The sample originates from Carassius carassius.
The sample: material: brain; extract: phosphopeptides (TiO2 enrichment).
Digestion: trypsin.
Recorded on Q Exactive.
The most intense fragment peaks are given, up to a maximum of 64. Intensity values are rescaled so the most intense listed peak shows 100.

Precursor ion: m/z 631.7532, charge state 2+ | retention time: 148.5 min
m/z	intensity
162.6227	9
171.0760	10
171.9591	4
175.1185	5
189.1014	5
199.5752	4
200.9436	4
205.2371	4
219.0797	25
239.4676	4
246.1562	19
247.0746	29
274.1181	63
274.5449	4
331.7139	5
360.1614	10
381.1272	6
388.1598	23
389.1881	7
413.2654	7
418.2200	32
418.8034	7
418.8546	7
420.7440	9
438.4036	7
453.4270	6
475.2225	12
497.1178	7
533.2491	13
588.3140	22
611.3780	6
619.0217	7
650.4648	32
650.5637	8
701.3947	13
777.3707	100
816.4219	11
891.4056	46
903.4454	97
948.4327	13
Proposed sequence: S[+79.9663]FGNPFDWGR - 0.99
Chemical formula: C55H72N15O18P
Monoisotopic mass: 1261.4917 Da
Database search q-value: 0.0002
Observed mass: 1261.492 Da
Order not shown by the fragments: S1-F2, P5-F6, W8-G9
Peak assignments: 175.12 y_1, 274.12 b_3-98, 388.16 b_4-98, 389.19 y_6^2, 418.22 y_3, 533.25 y_4, 777.37 y_6, 891.41 y_7, 948.43 y_8